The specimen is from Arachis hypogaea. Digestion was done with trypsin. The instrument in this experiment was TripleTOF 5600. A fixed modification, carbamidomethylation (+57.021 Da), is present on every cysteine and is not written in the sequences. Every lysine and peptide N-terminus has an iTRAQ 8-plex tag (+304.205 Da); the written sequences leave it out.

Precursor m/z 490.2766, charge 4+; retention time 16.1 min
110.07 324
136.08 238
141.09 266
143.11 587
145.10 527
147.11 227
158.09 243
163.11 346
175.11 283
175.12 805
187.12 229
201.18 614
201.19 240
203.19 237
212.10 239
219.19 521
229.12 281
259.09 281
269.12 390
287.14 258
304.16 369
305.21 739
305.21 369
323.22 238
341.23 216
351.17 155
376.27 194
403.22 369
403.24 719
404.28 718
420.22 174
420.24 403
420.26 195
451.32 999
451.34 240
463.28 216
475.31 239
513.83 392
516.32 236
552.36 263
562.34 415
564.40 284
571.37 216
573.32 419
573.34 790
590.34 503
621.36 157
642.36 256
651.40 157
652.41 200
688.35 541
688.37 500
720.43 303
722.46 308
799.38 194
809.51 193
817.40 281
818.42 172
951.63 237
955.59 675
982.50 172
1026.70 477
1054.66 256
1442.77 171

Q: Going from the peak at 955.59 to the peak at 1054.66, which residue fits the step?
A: A residue mass of 99.07, that of valine (V), matches the observed gap of 99.07.

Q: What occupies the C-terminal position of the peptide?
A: The residue is arginine (R).

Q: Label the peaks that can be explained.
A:
- y1 +R, 175.12
- y2 +E, 304.16
- y3 +V, 403.24
- y4 +L, 516.32
- y5 +G, 573.34
- y6 +N[Deamidated], 688.35
- y7 +E, 817.40
- b1 +V, 404.28
- b2 +A, 475.31
- b6, 955.59
- b7 +V, 1054.66
- b8(2+) +S, 571.37
- b11 +EN[Deamidated]G, 1442.77
- y1-NH3, 158.09
- y2-NH3, 287.14
- y7-H2O, 799.38
- b8-H2O(2+), 562.34
- int(ALR), 341.23
- intact tag, 305.21

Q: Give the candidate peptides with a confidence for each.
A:
  VALRPNVSEN[Deamidated]GLVER	0.98